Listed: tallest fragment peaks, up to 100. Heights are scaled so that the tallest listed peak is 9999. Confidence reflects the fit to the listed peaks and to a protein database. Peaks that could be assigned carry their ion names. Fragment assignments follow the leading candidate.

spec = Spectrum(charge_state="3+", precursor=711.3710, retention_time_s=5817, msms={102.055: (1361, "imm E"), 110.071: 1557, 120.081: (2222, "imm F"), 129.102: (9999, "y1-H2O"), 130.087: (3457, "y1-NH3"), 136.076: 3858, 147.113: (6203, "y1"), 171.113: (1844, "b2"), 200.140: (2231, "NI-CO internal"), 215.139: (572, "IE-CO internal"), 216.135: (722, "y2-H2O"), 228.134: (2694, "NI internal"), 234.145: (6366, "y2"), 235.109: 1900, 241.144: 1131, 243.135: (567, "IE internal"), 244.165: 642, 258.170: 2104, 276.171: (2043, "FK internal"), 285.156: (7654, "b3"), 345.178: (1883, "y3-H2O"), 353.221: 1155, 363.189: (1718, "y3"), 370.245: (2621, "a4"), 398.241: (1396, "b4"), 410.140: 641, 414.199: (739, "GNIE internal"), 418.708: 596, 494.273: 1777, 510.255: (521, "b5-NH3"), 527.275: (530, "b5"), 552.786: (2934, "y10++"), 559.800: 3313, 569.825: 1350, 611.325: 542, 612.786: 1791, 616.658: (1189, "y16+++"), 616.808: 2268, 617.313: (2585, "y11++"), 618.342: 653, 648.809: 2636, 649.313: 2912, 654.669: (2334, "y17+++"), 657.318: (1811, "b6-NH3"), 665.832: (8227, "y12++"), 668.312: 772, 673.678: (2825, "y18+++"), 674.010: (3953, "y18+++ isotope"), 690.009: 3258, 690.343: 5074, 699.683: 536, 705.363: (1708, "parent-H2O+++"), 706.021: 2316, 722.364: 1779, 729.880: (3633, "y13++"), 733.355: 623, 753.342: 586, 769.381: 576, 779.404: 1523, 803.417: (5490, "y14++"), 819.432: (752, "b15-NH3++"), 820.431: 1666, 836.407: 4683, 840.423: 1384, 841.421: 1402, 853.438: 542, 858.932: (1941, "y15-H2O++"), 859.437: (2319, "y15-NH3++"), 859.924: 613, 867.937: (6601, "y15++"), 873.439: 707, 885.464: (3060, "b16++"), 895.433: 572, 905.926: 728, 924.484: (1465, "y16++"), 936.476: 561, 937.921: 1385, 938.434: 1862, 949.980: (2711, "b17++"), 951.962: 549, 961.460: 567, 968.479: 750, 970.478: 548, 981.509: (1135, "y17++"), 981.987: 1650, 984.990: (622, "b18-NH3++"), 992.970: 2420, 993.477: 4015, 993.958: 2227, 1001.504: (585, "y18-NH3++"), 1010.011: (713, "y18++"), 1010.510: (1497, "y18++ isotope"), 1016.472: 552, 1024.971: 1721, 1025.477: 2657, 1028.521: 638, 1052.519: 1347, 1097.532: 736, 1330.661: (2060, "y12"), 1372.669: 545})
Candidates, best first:
1) LGNIEFKPESRVNGLDESK | very strong
Chemical formula: C92H150N26O32
Intensity explained: 58%
Protein match: Unconventional myosin-Ib (MYO1B, O43795)
Observed mass: 2131.091 Da
Residues whose order the peaks leave open: S10-D16

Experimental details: The sample was prepared from Homo sapiens. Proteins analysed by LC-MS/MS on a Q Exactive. Sample details: method: Q Exactive, LC-MS/MS. Cleaved with trypsin. The experiment used HCD for fragmentation.